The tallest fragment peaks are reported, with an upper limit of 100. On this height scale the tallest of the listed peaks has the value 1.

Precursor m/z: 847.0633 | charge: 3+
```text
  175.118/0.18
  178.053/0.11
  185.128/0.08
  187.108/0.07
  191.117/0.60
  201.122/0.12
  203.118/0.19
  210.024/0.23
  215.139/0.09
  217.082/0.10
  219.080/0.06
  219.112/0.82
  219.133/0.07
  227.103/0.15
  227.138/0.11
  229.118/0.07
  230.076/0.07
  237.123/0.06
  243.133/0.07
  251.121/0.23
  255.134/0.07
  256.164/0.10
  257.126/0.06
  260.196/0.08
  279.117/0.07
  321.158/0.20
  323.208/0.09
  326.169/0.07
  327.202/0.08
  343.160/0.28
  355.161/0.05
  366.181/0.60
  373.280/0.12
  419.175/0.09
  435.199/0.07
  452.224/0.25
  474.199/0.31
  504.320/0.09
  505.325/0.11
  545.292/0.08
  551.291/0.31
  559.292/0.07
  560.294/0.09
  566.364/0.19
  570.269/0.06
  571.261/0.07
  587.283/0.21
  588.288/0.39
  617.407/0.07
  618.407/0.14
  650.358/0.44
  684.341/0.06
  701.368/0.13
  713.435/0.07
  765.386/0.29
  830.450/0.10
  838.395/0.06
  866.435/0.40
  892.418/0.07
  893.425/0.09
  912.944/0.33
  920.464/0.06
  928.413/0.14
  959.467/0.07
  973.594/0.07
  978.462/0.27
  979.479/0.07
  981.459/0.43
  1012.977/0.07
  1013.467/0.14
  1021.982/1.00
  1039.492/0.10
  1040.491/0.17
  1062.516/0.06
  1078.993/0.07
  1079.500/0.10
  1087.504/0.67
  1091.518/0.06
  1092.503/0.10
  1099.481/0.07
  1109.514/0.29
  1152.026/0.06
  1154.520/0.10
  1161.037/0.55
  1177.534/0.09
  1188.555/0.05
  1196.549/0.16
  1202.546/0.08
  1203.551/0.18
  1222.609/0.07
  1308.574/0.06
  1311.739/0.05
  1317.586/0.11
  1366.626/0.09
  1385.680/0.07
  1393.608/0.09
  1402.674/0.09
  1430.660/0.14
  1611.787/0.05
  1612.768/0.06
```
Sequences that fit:
1) FAFMSMGRPEYLQDTDVVYNR: 0.99
Formula: C113H167N29O34S2 | Monoisotopic mass: 2538.1672 Da | Error: +0.4 ppm | Bonds covered: 17 of 20 | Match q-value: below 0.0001
Assignments:
* 175.118 = y1
* 191.117 = a2
* 217.082 = DT internal
* 219.080 = MS internal
* 219.112 = b2
* 227.103 = PE internal
* 251.121 = FM-CO internal
* 279.117 = FM internal
* 366.181 = b3
* 435.199 = y3-NH3
* 452.224 = y3
* 551.291 = y4
* 650.358 = y5
* 684.341 = y11-H2O^2
* 765.386 = y6
* 866.435 = y7
* 912.944 = y15^2
* 928.413 = b8
* 978.462 = y16^2
* 981.459 = y8
* 1012.977 = y17-H2O^2
* 1013.467 = y17-NH3^2
* 1021.982 = y17^2
* 1078.993 = y18-NH3^2
* 1079.500 = y18-NH3^2 iso1
* 1087.504 = y18^2
* 1091.518 = y9-H2O
* 1092.503 = y9-NH3
* 1109.514 = y9
* 1152.026 = y19-H2O^2
* 1154.520 = b10
* 1161.037 = y19^2
* 1196.549 = y20^2
* 1222.609 = y10
* 1317.586 = b11
* 1385.680 = y11
* 1430.660 = b12
* 1611.787 = y13

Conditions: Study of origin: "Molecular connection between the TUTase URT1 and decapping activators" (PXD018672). Source organism: Arabidopsis thaliana. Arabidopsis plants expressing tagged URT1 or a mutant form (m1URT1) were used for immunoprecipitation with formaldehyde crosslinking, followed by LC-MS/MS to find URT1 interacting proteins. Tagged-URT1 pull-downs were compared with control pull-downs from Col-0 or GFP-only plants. Anti-myc or anti-GFP magnetic bead IP from flower extracts, formaldehyde crosslinking in some; trypsin digestion; nanoLC-MS/MS on Q Exactive+ or TripleTOF 5600; spectral count quantification. Enzyme: trypsin.